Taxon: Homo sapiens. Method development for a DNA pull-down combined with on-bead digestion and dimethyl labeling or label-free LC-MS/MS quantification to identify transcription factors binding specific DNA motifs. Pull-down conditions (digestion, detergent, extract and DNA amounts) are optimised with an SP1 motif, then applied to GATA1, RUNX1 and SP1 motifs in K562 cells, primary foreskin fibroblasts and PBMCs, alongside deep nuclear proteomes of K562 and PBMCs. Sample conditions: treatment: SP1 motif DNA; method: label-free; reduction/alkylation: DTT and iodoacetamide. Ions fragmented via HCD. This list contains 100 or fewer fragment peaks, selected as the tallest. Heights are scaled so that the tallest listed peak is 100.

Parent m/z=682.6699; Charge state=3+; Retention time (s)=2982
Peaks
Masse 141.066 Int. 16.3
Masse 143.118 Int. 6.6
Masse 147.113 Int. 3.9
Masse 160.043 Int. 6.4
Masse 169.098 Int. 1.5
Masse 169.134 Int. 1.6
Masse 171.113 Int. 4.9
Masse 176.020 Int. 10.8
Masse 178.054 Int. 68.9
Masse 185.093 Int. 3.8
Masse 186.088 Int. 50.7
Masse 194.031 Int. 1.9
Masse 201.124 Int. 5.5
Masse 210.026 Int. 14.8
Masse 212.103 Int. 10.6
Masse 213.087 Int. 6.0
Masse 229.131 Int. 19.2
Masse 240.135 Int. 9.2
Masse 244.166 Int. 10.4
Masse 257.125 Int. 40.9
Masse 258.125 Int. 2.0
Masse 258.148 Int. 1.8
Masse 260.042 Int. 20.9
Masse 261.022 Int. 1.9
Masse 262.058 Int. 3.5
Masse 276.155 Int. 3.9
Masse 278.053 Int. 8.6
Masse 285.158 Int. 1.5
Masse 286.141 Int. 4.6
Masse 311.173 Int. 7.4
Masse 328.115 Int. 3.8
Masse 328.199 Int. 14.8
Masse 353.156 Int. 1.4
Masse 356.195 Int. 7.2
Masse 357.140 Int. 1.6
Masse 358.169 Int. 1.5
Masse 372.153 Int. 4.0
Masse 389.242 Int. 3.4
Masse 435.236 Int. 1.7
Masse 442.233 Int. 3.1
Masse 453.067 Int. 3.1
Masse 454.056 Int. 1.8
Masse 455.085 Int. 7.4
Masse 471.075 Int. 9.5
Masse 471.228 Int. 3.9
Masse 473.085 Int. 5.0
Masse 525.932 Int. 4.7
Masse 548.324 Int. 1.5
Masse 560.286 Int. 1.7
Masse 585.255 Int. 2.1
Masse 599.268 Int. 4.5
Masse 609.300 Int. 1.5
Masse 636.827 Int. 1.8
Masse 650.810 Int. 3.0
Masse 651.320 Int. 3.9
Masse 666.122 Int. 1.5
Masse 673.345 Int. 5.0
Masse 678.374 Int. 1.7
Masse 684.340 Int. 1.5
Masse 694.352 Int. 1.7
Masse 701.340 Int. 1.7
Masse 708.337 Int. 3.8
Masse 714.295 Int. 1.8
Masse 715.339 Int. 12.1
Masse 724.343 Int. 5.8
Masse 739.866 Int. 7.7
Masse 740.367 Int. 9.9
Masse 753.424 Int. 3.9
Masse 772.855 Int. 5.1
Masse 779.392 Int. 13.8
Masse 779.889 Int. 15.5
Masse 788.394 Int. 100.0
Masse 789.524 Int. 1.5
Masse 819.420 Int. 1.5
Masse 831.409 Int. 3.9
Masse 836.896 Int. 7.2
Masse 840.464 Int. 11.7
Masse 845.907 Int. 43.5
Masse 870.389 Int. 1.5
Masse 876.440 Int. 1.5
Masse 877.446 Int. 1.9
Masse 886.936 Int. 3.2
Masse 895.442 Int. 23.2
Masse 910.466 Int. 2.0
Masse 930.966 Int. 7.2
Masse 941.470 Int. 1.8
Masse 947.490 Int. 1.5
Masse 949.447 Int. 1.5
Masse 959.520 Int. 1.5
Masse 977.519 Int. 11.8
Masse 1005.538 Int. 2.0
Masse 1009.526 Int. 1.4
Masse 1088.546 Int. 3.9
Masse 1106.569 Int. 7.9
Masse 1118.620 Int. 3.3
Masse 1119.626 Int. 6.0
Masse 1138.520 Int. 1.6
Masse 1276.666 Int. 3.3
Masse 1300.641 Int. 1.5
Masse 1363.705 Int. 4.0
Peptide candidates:
* GGAAVDPDSGLEHSAHVLEKG, confident, 99%
Modifications: none
Formula: C86H136N26O32
Theoretical neutral mass: 2044.9814 Da
Protein match: Poly [ADP-ribose] polymerase 1 (PARP1, P09874)
Location: 529-549
Labelled peaks: 143.118: internal AV-CO; 171.113: internal AV; 185.093: internal DP-CO; 186.088: b3; 213.087: internal DP; 229.131: a4; 240.135: internal EK-H2O; 257.125: b4; 258.148: internal EK; 286.141: internal AVD; 328.115: internal DPD; 328.199: a5; 356.195: b5; 357.140: internal PDSG; 471.228: b6; 599.268: internal PDSGLE; 673.345: y13-H2O^2; 739.866: y14^2; 740.367: y14^2 13C; 753.424: y7; 779.392: y15-H2O^2; 779.889: y15-NH3^2; 788.394: y15^2; 836.896: y16-H2O^2; 840.464: y8; 845.907: y16^2; 886.936: y17-NH3^2; 895.442: y17^2; 930.966: y18^2; 959.520: y9-H2O; 977.519: y9; 1088.546: y10-H2O; 1106.569: y10; 1276.666: y12; 1363.705: y13